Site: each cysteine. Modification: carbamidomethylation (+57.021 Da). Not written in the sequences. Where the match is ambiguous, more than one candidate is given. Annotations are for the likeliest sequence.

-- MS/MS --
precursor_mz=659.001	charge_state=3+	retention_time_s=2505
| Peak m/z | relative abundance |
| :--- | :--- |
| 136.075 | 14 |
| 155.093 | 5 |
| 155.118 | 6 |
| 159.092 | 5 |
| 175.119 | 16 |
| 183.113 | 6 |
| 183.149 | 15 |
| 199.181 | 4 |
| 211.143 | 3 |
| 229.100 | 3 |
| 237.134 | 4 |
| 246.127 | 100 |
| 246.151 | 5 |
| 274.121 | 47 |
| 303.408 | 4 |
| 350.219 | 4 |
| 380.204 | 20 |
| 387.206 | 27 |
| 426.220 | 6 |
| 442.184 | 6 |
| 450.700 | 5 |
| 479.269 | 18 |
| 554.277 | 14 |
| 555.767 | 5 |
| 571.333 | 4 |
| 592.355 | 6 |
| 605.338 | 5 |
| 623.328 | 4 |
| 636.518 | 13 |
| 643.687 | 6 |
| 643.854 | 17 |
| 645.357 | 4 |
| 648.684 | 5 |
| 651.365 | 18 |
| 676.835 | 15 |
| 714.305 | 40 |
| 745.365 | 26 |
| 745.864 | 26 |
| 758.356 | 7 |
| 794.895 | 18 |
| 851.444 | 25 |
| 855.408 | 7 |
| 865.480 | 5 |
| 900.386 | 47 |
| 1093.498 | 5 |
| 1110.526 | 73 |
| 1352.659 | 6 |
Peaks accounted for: imm. W 159.092, y1 175.119, internal-PI-CO 183.149, internal-PI 211.143, internal-VH 237.134, a2 246.127, b2 274.121, internal-IVH 350.219, internal-HK[GG] 380.204, b3 387.206, y3 426.220, y6-NH3^2 442.184, y6^2 450.700, internal-VHK[GG] 479.269, y4 554.277, y8^2 555.767, internal-IVHK[GG] 592.355, b5 623.328, y9^2 676.835, y5 714.305, y10^2 745.365, y10^2 iso1 745.864, y11^2 794.895, y12^2 851.444, b6 865.480, y6 900.386, y8-NH3 1093.498, y8 1110.526, y9 1352.659
Interpretation: CLIVHK[GG]PIWCQNHR (near certain, 99%)
Modified residues: a diglycine remnant of ubiquitin on K6
Elemental formula: C86H135N29O21S2
Monoisotopic mass: 1973.9829 Da
Share of listed intensity explained: 82%
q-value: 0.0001
Protein: C3a anaphylatoxin chemotactic receptor (C3ar1, O09047)
Taxon: Mus musculus
Neutral mass: 1973.981 Da

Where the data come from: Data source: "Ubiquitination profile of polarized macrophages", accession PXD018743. Sample: Mus musculus. Sample conditions: material: macrophages; treatment: interleukin-4; extract: K-ε-GG ubiquitin remnant peptide enrichment. The protease here was trypsin. Tandem mass spectra were obtained on Q Exactive by means of HCD fragmentation.